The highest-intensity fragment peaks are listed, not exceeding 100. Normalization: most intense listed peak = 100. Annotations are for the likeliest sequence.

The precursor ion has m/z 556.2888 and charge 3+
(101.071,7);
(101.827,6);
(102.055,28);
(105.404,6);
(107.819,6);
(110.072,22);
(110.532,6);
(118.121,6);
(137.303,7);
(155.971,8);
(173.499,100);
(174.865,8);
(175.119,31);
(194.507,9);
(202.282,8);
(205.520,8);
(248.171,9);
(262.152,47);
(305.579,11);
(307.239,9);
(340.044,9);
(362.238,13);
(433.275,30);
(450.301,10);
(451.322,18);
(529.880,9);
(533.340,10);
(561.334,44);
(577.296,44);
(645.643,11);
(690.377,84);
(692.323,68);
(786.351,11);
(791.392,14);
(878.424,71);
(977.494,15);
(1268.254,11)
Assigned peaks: [(175.119, "y1"), (262.152, "y2"), (577.296, "y5"), (692.323, "y6"), (791.392, "y7"), (878.424, "y8"), (977.494, "y9"), (362.238, "b1"), (433.275, "b2"), (561.334, "b3"), (690.377, "b4"), (533.340, "a3"), (101.071, "imm. Q"), (102.055, "imm. E")]
Call: (tmtpro)-GAQEVSVDSEVSR (prob. 99%)
Modifications: a TMTpro tag on the N-terminus | Elemental formula: C62[13C]7H116N18[15N]2O27 | Theoretical neutral mass: 1665.8494 Da | Mass error: -2.9 ppm | Intensity explained: 62% | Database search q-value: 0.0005 | Order not shown by the fragments: S9-V11

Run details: The sample was taken from Mus musculus. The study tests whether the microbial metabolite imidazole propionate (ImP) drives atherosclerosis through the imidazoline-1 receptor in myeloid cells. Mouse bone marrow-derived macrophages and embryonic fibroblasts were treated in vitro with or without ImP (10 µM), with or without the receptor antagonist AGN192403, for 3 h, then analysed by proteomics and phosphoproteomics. Protease: trypsin. Mass spectrometer Orbitrap Fusion, fragmentation HCD.